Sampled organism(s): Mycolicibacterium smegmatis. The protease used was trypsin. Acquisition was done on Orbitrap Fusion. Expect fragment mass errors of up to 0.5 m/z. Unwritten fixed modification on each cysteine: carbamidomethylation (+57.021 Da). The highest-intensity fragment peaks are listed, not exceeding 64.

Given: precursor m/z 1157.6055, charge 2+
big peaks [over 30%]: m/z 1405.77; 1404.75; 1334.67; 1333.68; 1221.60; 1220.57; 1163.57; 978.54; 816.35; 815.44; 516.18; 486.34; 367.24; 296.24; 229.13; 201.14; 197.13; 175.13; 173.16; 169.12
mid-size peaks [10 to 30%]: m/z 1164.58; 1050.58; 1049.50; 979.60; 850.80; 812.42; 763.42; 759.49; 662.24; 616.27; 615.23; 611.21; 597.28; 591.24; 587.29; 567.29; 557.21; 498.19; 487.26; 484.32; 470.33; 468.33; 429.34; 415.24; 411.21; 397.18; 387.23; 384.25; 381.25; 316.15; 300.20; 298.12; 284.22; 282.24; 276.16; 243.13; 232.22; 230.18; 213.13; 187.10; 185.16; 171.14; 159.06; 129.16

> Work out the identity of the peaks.
175.13 is y(1) +R; 276.16 is y(2) +T; 486.34 is y(4) +PL; 557.21 is y(5) +A; 815.44 is y(8) +GSN; 978.54 is y(9) +Y; 1049.50 is y(10) +A; 1163.57 is y(11) +N; 1220.57 is y(12) +G; 1333.68 is y(13) +L; 1404.75 is y(14) +A; 201.14 is b(2) +SL; 300.20 is b(3) +V; 429.34 is b(4) +E; 615.23 is b(6) +GE; 282.24 is b(3)-H2O; 411.21 is b(4)-H2O; 597.28 is b(6)-H2O; 173.16 is a(2); 587.29 is a(6); 468.33 is y(4)-H2O or b(5)-H2O; 487.26 is y(4) iso1; 1050.58 is y(10) iso1; 1164.58 is y(11) iso1; 1221.60 is y(12) iso1; 1405.77 is y(14) iso1

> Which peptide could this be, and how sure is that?
SLVEGEPVVALGNAYGSNAPLTR
ID confidence: 0.99

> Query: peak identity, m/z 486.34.
Peak at m/z 486.34, assigned y(4): the last 4 residues (PLTR), charge 1+.

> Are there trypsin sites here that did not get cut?
No site was missed.

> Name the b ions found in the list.
b2, b3, b4 and b6.

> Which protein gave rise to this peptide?
Serine protease PepA (MSMEI_6124, I7GGA6), residues 147 to 169 (not unique: other genes encoding it, 1).